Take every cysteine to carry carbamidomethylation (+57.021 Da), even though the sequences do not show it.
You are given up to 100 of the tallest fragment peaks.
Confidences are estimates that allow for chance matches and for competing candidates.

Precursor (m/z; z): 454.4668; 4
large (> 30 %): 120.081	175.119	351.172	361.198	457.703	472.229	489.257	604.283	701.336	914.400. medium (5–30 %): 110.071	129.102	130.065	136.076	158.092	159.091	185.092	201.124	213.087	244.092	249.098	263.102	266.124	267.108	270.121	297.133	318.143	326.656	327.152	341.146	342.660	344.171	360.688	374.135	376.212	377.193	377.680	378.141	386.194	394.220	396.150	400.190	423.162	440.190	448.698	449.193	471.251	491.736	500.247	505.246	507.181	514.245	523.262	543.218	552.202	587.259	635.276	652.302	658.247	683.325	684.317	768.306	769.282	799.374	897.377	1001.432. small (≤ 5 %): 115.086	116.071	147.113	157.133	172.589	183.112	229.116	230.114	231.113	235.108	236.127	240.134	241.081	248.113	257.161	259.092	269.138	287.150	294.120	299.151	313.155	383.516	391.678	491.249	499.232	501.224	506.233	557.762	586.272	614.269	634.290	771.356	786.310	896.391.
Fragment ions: 175.119 [y(1) +R]; 361.198 [y(2) +W]; 489.257 [y(3) +Q]; 604.283 [y(4) +D]; 701.336 [y(5) +P]; 351.172 [y(5)^2]; 257.161 [b(2) +KQ]; 394.220 [b(3) +H]; 523.262 [b(4) +E]; 652.302 [b(5) +E]; 326.656 [b(5)^2]; 799.374 [b(6) +F]; 400.190 [b(6)^2]; 914.400 [b(7) +D]; 457.703 [b(7)^2]; 514.245 [b(8)^2 +L]; 557.762 [b(9)^2 +S]; 158.092 [y(1)-NH3]; 344.171 [y(2)-NH3]; 172.589 [y(2)-NH3^2]; 472.229 [y(3)-NH3]; 586.272 [y(4)-H2O]; 587.259 [y(4)-NH3]; 683.325 [y(5)-H2O]; 342.660 [y(5)-NH3^2]; 240.134 [b(2)-NH3]; 120.081 [b(2)-H2O^2]; 376.212 [b(3)-H2O]; 377.193 [b(3)-NH3]; 506.233 [b(4)-NH3]; 634.290 [b(5)-H2O]; 635.276 [b(5)-NH3]; 318.143 [b(5)-NH3^2]; 391.678 [b(6)-NH3^2]; 896.391 [b(7)-H2O]; 897.377 [b(7)-NH3]; 448.698 [b(7)-H2O^2]; 449.193 [b(7)-NH3^2]; 183.112 [internal LS-H2O]; 185.092 [internal SP]; 201.124 [internal LS]; 213.087 [internal PD]; 235.108 [internal FD-CO]; 241.081 [internal EE-H2O]; 244.092 [internal DQ]; 249.098 [internal HE-H2O]; 259.092 [internal EE]; 263.102 [internal FD]; 266.124 [internal QH]; 267.108 [internal HE]; 341.146 [internal PDQ]; 378.141 [internal HEE-H2O]; 396.150 [internal HEE]; 543.218 [internal HEEF]; 110.071 [imm H]; 159.091 [imm W]
Top candidate: KQHEEFDLSPDQWR (prob. 0.99)
PTMs: none | Monoisotopic mass: 1813.8384 Da | Share of listed intensity explained: 79% | Observed mass: 1813.838 Da | Stretches of unproven order: K1-Q2

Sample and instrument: Experimental condition: run type: standard. Dissociation method: HCD. Material: synthetic peptides.